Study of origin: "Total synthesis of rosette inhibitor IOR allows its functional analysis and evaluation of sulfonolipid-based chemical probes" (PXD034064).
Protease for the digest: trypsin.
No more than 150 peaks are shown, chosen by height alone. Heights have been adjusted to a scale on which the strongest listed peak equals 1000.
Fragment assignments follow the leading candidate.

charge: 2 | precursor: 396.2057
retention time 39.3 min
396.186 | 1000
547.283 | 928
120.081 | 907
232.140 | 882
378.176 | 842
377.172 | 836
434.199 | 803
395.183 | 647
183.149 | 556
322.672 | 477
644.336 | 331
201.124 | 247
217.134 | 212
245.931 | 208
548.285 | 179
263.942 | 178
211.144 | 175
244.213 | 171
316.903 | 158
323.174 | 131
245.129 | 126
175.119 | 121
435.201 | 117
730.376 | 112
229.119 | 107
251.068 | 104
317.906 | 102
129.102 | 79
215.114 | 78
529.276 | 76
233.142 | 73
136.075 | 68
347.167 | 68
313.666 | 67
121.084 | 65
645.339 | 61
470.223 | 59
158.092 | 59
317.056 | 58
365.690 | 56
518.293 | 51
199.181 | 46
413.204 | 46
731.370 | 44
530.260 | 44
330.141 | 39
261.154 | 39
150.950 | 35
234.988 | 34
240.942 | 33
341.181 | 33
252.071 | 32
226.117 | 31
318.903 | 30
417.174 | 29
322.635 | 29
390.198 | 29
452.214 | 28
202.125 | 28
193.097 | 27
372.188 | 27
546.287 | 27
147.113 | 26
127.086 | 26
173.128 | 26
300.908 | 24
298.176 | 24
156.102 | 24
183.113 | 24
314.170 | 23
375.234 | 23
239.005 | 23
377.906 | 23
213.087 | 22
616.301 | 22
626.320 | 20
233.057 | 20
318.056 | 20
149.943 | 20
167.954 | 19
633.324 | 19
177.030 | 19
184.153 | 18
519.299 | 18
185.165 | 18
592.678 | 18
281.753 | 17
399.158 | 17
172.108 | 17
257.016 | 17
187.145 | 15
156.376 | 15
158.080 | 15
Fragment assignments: y1 175.119 | y2 232.140 | y3 347.167 | y4 434.199 | y5 547.283 | y6 644.336 | y6^2+ 322.672 | b2 245.129 | y1-NH3 158.092 | y2-NH3 215.114 | y3-NH3 330.141 | y4-NH3 417.174 | y5-H2O 529.276 | y5-NH3 530.260 | y6-H2O 626.320 | y6-H2O^2+ 313.666 | a2 217.134 | int(LS-CO) 173.128 | int(LS-H2O) 183.113 | int(PL-CO) 183.149 | int(LS) 201.124 | int(PL) 211.144 | int(PLS) 298.176 | int(PLSD) 413.204 | int(PLSDG) 470.223 | immonium F 120.081 | immonium F isotope 121.084 | int(PL-CO) isotope 184.153 | int(LS) isotope 202.125 | y2 isotope 233.142 | y6-H2O^2+ isotope 314.170 | y6^2+ isotope 323.174 | y4 isotope 435.201 | y5 isotope 548.285 | y6 isotope 645.339
Top hit: FPLSDGR (very high, 99%)
Modified residues: none
Formula: C35H54N10O11
Source protein: Ras GTPase-activating protein 1-like (PTSG_00450, F2TWI5)
Organism: Salpingoeca rosetta
Neutral mass: 790.397 Da
Order not shown by the fragments: none